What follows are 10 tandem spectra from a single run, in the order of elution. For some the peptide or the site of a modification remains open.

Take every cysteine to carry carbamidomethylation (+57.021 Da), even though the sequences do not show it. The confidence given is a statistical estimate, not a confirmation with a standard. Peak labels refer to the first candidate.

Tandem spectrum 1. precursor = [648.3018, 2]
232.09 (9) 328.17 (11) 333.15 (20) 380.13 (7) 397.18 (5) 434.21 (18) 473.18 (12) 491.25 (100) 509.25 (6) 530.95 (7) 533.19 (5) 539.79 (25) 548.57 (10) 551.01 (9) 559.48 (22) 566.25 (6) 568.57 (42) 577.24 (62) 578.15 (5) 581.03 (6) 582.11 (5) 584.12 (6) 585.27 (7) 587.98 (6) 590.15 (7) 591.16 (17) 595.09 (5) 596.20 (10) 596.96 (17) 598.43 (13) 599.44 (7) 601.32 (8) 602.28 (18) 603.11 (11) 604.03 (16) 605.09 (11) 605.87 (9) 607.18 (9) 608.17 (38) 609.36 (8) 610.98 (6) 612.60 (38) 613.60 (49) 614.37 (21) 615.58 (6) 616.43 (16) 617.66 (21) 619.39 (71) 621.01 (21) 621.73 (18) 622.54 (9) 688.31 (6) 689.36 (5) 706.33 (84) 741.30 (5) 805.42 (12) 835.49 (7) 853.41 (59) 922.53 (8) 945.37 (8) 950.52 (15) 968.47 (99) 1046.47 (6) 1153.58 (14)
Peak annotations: [(232.09, "y2+"), (333.15, "y3+"), (434.21, "y4+"), (491.25, "y5+"), (619.39, "y6+"), (706.33, "y7+"), (853.41, "y8+"), (968.47, "y9+"), (1153.58, "y11+"), (577.24, "y11++"), (612.60, "y12++"), (328.17, "b4+"), (590.15, "b6+"), (805.42, "b8+"), (473.18, "y5-H2O+"), (601.32, "y6-H2O+"), (602.28, "y6-NH3+"), (688.31, "y7-H2O+"), (835.49, "y8-H2O+"), (950.52, "y9-H2O+"), (539.79, "y10-H2O++"), (945.37, "b10-H2O+"), (1046.47, "b11-H2O+")]
ID: AAGQS(fo)FSQGTTGR, strong

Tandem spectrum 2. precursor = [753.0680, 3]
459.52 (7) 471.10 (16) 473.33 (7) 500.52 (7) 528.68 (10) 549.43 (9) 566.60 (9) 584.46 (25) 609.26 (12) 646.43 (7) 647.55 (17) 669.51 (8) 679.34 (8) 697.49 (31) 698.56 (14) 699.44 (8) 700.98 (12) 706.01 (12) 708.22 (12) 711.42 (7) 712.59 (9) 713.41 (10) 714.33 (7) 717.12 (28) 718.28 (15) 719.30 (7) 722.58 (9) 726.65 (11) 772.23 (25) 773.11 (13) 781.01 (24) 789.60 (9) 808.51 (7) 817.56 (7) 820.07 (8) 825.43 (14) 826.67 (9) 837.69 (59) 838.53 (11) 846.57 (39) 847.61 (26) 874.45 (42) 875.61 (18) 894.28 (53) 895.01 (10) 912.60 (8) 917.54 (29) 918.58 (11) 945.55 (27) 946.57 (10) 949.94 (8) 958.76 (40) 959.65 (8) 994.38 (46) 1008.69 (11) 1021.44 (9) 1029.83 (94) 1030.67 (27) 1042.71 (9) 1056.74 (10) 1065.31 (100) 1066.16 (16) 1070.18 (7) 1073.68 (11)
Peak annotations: [(817.56, "y7+"), (874.45, "y8+"), (945.55, "y9+"), (473.33, "y9++"), (1073.68, "y10+"), (609.26, "y12++"), (717.12, "y14++"), (781.01, "y15++"), (837.69, "y16++"), (894.28, "y17++"), (958.76, "y18++"), (994.38, "y19++"), (1029.83, "y20++"), (1065.31, "y21++"), (471.10, "b5+"), (697.49, "b7+"), (825.43, "b8+"), (912.60, "b9+"), (549.43, "b11++"), (679.34, "b7-H2O+"), (808.51, "b8-NH3+"), (669.51, "a7+"), (698.56, "b7+ isotope"), (875.61, "y8+ isotope"), (946.57, "y9+ isotope")]
ID: KAAAELLQSQGSQAGGS(fo)QTLKR, very weak; alternatively KAAAELLQSQGSQAGGSQT(fo)LKR, very weak; alternatively KAAAELLQSQGS(fo)QAGGSQTLKR, very weak
These differ only in where the modification sits.

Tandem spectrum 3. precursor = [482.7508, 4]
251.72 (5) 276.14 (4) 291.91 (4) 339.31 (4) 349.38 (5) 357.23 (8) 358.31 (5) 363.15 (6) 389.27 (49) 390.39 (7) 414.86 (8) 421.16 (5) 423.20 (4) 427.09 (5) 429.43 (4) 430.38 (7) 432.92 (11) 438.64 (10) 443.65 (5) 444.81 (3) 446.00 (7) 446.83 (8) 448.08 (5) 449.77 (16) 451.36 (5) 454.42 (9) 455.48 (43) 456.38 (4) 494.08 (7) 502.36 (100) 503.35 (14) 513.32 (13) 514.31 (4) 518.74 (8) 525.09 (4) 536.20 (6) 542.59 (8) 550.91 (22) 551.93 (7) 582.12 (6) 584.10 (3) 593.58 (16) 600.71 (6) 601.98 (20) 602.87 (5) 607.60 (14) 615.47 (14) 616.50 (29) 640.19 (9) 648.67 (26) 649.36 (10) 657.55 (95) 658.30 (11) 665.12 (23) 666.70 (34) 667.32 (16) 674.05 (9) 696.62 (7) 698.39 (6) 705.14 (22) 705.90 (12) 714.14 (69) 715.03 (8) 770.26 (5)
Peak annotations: [(276.14, "y2+"), (389.27, "y3+"), (502.36, "y4+"), (615.47, "y5+"), (550.91, "y9++"), (616.50, "y10++"), (665.12, "y11++"), (357.23, "b3+"), (593.58, "b10++"), (657.55, "b11++"), (714.14, "b12++"), (390.39, "y3+ isotope"), (503.35, "y4+ isotope")]
ID: KVENED(-h2o)MNKDQILLEK, very weak; alternatively KVENE(-h2o)DMNKDQILLEK, very weak; alternatively KVENEDMNKD(-h2o)QILLEK, very weak; alternatively KVE(-h2o)NEDMNKDQILLEK, very weak
These differ only in where the modification sits.

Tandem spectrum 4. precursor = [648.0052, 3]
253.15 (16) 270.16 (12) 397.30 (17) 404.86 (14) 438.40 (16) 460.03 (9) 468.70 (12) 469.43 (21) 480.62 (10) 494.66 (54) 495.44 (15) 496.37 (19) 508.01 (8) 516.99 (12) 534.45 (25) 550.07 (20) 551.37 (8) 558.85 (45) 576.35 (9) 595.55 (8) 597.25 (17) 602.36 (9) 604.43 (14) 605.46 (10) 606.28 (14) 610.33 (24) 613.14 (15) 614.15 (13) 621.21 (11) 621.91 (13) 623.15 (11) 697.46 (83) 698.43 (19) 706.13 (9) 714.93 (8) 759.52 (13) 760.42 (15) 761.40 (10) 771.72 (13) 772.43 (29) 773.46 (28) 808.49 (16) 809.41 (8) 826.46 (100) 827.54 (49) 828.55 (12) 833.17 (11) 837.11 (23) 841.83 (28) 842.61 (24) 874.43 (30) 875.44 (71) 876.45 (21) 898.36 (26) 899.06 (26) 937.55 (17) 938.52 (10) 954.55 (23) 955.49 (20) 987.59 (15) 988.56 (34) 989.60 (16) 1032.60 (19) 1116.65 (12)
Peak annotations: [(397.30, "y3+"), (610.33, "y5+"), (697.46, "y6+"), (826.46, "y7+"), (954.55, "y8+"), (534.45, "y9++"), (837.11, "y14++"), (270.16, "b2+"), (760.42, "b6+"), (875.44, "b7+"), (438.40, "b7++"), (988.56, "b8+"), (494.66, "b8++"), (1116.65, "b9+"), (558.85, "b9++"), (808.49, "y7-H2O+"), (937.55, "y8-NH3+"), (496.37, "y4+ or b4+"), (714.93, "b12-H2O++ or y12-H2O++"), (698.43, "y6+ isotope"), (761.40, "b6+ isotope"), (809.41, "y7-H2O+ isotope"), (827.54, "y7+ isotope"), (876.45, "b7+ isotope"), (938.52, "y8-NH3+ isotope"), (989.60, "b8+ isotope")]
ID: LRPQ(deam)TYDLQESNVHLK, strong

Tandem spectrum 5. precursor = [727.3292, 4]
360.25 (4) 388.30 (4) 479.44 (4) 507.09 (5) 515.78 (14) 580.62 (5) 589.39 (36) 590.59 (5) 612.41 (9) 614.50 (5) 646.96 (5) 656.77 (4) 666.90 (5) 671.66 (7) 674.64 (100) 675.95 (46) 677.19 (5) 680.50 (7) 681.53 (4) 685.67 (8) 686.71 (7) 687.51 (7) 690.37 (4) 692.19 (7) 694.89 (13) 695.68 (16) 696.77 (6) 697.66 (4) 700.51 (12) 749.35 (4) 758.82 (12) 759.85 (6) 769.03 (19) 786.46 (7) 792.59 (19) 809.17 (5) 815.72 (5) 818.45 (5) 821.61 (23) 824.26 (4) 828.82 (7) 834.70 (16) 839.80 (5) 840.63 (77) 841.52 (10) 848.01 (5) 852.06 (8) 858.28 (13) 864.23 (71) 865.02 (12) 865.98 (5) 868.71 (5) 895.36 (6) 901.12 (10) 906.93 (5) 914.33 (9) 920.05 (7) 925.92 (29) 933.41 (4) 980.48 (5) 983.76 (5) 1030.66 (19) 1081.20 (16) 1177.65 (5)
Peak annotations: [(818.45, "y7+"), (933.41, "y8+"), (1030.66, "y9+"), (515.78, "y9++"), (1177.65, "y10+"), (589.39, "y10++"), (769.03, "y13++"), (980.48, "y17++"), (1081.20, "y19++"), (758.82, "y20+++"), (792.59, "y21+++"), (821.61, "y22+++"), (840.63, "y23+++"), (864.23, "y24+++"), (925.92, "y26+++"), (388.30, "b4+"), (685.67, "b14++")]
ID: MGQAGSTISNSHAQPFDFPDDN(deam)QNAKK, moderate; alternatively MGQAGSTISNSHAQPFDFPDDNQN(deam)AKK, very weak; alternatively MGQAGSTISNSHAQPFDFPDDNQ(deam)NAKK, very weak
These differ only in where the modification sits.

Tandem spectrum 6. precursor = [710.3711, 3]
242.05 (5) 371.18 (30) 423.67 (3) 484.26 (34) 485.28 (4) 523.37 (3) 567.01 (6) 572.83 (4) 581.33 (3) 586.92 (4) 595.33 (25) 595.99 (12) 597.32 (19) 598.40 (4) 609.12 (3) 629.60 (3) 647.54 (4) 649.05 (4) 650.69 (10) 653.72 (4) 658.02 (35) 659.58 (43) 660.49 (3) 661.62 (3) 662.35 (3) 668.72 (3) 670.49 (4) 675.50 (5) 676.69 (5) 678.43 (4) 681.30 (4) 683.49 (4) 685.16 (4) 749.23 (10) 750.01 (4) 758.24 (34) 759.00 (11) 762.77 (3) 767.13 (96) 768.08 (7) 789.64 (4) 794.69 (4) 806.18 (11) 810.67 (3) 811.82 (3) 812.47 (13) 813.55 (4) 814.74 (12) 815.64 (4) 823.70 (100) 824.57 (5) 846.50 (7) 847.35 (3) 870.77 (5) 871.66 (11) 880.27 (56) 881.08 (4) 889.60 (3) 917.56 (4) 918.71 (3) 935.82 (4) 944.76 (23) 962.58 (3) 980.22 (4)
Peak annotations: [(846.50, "y8+"), (917.56, "y9+"), (523.37, "y10++"), (567.01, "y11++"), (595.33, "y12++"), (659.58, "y13++"), (767.13, "y15++"), (823.70, "y16++"), (880.27, "y17++"), (944.76, "y18++"), (980.22, "y19++"), (242.05, "b3+"), (371.18, "b4+"), (484.26, "b5+"), (597.32, "b6+"), (812.47, "b8+"), (485.28, "b5+ isotope"), (598.40, "b6+ isotope"), (813.55, "b8+ isotope"), (847.35, "y8+ isotope")]
ID: (fo)-AAAELLQSQGSQAGGSQTLKR, strong

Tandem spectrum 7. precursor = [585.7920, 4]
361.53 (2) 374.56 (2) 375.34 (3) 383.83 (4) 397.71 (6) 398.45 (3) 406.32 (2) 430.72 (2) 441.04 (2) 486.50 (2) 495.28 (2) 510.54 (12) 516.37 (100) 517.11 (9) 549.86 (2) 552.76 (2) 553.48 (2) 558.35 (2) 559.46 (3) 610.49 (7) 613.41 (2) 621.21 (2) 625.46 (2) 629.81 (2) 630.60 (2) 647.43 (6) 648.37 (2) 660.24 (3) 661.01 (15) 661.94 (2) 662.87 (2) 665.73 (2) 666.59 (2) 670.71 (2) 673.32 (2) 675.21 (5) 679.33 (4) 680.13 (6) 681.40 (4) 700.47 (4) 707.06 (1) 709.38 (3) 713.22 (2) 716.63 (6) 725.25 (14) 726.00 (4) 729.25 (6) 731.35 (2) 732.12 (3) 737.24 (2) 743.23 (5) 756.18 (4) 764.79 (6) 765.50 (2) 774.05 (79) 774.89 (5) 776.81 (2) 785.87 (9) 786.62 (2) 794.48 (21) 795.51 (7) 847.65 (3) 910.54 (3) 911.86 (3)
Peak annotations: [(731.35, "y6+"), (661.01, "y11++"), (725.25, "y12++"), (774.05, "y13++"), (516.37, "y13+++"), (647.43, "b5+"), (794.48, "b6+"), (510.54, "y13-H2O+++ or b8++"), (648.37, "b5+ isotope"), (795.51, "b6+ isotope")]
ID: IKIYEFPETDDEEEN(deam)KLVK, strong

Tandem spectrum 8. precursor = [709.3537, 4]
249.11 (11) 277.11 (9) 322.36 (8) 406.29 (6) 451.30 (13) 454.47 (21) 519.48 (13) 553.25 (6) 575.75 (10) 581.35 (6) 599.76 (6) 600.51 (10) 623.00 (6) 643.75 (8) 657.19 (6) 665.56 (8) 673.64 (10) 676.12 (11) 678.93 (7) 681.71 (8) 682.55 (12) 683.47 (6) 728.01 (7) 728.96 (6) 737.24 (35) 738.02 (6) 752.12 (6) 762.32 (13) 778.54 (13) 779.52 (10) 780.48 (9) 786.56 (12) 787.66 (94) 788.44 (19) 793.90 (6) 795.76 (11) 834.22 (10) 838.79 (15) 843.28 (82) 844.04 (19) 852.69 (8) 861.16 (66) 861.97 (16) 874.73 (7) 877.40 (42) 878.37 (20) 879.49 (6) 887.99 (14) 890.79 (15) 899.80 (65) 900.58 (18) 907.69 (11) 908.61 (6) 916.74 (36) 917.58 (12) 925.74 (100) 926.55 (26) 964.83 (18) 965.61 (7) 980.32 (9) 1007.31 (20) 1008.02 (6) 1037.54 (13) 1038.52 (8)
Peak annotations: [(322.36, "y2+"), (451.30, "y3+"), (762.32, "y6+"), (877.40, "y7+"), (519.48, "y8++"), (575.75, "y9++"), (665.56, "b6+"), (778.54, "b7+"), (454.47, "b8++"), (737.24, "b13++"), (843.28, "b15++"), (899.80, "b16++"), (795.76, "b21+++"), (838.79, "b22+++"), (406.29, "b4-H2O+"), (728.01, "b13-H2O++"), (834.22, "b15-H2O++"), (890.79, "b16-H2O++"), (907.69, "b8+ or y15-NH3++"), (878.37, "y7+ isotope")]
ID: VARPQILEPRPQSPDLCDDD(-h2o)VEFR, very weak; alternatively VARPQILEPRPQSPDLCDD(-h2o)DVEFR, very weak; alternatively VARPQILEPRPQSPDLCD(-h2o)DDVEFR, very weak
These differ only in where the modification sits.

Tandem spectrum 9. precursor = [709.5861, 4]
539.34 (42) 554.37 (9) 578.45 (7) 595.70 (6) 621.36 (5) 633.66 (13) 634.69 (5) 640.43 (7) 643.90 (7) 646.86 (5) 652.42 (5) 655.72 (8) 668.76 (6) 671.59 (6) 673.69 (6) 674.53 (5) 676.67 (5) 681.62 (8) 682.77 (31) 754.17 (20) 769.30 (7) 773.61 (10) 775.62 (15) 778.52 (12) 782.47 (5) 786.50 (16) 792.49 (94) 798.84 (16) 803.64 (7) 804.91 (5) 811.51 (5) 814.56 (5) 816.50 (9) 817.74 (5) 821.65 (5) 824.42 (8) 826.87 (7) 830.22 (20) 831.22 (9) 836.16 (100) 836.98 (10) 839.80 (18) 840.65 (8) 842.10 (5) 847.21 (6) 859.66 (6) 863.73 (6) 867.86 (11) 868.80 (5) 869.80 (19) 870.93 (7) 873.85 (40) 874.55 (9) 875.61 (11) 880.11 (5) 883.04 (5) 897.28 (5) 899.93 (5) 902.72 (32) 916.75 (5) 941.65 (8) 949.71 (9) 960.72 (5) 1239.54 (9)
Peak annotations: [(640.43, "y12++"), (778.52, "y14++"), (633.66, "y17+++"), (682.77, "y18+++"), (754.17, "y20+++"), (792.49, "y21+++"), (873.85, "y23+++"), (880.11, "b15++"), (539.34, "y10++ or y5-H2O+"), (836.16, "y22+++ or b22+++")]
ID: S(fo)TLMDTLFNTKFESDPATHNEPGVR, very weak; alternatively STLMDT(fo)LFNTKFESDPATHNEPGVR, very weak; alternatively ST(fo)LMDTLFNTKFESDPATHNEPGVR, very weak; alternatively (fo)-STLMDTLFNTKFESDPATHNEPGVR, very weak
These differ only in where the modification sits.

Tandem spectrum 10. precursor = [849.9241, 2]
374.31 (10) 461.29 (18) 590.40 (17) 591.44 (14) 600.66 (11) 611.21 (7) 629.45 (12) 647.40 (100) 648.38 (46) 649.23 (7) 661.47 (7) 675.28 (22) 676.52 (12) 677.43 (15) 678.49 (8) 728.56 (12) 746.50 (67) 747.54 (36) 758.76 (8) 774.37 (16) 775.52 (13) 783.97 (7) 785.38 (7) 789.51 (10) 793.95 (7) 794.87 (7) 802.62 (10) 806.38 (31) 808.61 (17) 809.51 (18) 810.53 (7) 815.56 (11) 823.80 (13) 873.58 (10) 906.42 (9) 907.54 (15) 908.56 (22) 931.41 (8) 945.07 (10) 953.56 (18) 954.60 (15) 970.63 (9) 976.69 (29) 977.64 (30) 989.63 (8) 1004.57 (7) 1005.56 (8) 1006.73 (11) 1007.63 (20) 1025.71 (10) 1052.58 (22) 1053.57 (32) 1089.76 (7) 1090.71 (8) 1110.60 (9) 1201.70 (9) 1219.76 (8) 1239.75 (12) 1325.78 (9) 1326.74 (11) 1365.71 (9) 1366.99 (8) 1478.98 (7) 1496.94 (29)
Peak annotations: no ion series assigned
ID: unidentified

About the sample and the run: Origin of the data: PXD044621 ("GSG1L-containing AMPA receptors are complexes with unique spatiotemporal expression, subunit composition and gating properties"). Material from Rattus norvegicus was analysed. Sample conditions: material: brain membranes; extract: affinity purified protein complexes, in-gel tryptic digest. enzyme=trypsin. Acquisition instrument: LTQ Orbitrap Elite. Fragment m/z values are accurate only to about 0.5.